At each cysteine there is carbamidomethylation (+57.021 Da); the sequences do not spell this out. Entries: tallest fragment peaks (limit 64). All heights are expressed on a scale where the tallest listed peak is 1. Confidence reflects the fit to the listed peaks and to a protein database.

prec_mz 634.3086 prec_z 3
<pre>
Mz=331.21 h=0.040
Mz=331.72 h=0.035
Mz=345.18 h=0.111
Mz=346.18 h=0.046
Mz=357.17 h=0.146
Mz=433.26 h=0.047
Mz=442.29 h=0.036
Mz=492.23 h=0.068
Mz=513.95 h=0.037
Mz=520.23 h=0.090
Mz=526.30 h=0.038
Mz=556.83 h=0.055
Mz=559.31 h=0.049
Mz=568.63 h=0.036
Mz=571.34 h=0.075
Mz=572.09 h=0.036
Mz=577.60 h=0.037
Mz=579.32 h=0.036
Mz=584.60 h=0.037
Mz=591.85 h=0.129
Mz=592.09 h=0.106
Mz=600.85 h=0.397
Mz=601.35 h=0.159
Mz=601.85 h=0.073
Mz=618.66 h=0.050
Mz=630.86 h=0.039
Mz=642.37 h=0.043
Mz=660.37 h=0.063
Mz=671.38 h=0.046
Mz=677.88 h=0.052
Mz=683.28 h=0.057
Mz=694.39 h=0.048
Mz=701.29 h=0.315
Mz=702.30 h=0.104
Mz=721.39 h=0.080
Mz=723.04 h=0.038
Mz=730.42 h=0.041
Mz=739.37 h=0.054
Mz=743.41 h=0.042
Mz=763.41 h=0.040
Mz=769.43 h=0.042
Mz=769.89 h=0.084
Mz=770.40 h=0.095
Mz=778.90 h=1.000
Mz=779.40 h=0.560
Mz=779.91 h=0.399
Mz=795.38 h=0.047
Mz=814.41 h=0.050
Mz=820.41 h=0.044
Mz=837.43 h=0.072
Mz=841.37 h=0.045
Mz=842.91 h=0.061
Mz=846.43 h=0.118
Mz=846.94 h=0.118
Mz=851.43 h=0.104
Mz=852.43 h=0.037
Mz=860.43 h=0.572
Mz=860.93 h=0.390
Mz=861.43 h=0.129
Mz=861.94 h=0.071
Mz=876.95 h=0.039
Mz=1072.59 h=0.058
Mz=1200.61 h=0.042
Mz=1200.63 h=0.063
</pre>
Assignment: ALKEEATKSIEPGSDYY
Estimated confidence: firm, 99%
Theoretical neutral mass: 1899.9102 Da
Precursor mass error: -3.3 ppm
Matched intensity: 45%
Bonds covered: 8 of 16
Source protein: Microtubule-associated protein 2 (MAP2, P11137)
Observed mass: 1899.904 Da
Residues whose order the peaks leave open: A1-E4, K8-E11, P12-G13, S14-D15
Ions assigned:
mz,ion
345.18,y2
442.29,b4
571.34,b5
591.85,b11-H2O++
600.85,b11++
642.37,b6
677.88,b13++
683.28,y6-H2O
701.29,y6
702.30,y6 M+1
721.39,b14++ or y13-H2O++
730.42,y13++
743.41,b7
769.89,b15-H2O++
778.90,b15++
851.43,b16-H2O++
860.43,b16++
1200.63,b11

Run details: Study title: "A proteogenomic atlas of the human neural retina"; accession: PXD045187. The sample was sourced from Homo sapiens. Cleaved with chymotrypsin. Note that the instrument was timsTOF Pro 2. The fragment scans are low resolution (about ±0.5 m/z).